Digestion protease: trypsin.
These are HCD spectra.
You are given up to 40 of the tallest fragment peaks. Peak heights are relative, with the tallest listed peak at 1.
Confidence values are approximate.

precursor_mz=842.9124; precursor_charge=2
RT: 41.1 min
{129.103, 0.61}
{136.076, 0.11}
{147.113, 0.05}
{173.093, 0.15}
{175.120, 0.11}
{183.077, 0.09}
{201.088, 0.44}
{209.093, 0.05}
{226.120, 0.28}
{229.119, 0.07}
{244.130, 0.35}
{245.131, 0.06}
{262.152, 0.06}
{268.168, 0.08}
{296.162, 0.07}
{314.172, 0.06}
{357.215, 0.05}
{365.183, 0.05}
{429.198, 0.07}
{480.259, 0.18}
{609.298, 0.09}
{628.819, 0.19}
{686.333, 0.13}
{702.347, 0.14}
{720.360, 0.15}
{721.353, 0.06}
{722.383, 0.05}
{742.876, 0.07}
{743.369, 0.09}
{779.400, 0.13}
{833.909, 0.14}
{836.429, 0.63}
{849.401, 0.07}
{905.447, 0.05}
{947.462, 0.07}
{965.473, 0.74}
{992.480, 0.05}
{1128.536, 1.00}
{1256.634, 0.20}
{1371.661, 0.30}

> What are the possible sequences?
EAIDKYEGGLEAFSR (confidence 99%)

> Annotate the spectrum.
136.076 is imm(Y), 173.093 is a2, 175.120 is y1, 183.077 is b2-H2O, 201.088 is b2, 229.119 is int ID, 244.130 is int DK, 245.131 is int DK+i, 262.152 is y2, 296.162 is b3-H2O, 314.172 is b3, 357.215 is int IDK, 429.198 is b4, 480.259 is y4, 609.298 is y5, 628.819 is y11^2, 686.333 is y12^2, 702.347 is b6-H2O, 720.360 is b6, 722.383 is y6, 742.876 is y13^2, 779.400 is y7, 833.909 is prec-H2O^2, 836.429 is y8, 849.401 is b7, 947.462 is y9-H2O, 965.473 is y9, 1128.536 is y10, 1256.634 is y11, 1371.661 is y12

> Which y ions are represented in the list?
y1, y2, y4, y5, y6, y7, y8, y9, y10, y11, y12 and y13.

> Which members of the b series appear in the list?
b2, b3, b4, b6 and b7.